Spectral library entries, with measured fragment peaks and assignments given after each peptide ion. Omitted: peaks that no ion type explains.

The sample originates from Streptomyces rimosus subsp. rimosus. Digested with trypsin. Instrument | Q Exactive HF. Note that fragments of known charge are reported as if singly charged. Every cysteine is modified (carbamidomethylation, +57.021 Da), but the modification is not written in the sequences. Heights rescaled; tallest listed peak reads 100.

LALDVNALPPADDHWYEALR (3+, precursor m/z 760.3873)
[1469.6840, 100] y12
[1372.6316, 26] y11
[974.4847, 8] y7
[185.1291, 8] b2
[1451.6727, 6] y12-H2O
[157.1339, 5] a2
[175.1195, 4] y1
[413.2403, 4] b4
[400.1842, 4] internal DVNA
[300.1549, 4] internal ALD
[1089.5142, 4] y8
[1582.7606, 4] y13
[837.4256, 3] y6
[299.1721, 3] internal NAL
[186.0879, 3] internal NA
[651.3517, 3] y5
[285.1569, 3] internal VNA
[229.1187, 2] internal LD
[329.1456, 2] internal DVN
[399.2272, 2] internal ALDV
[187.1082, 2] internal DV-CO
[158.0928, 2] y1-NH3
[381.1746, 2] internal PPAD
[680.3565, 2] b7-NH3
[201.1237, 2] internal LD-CO
[214.1191, 1] internal VN
[298.2108, 1] b3
[359.2408, 1] y3
[1275.5808, 1] y10
[697.3884, 1] b7
[159.0909, 1] imm. W
[215.1031, 1] internal DV
[1354.6232, 1] y11-H2O
[609.3235, 1] b6-NH3
Est. probability: 99%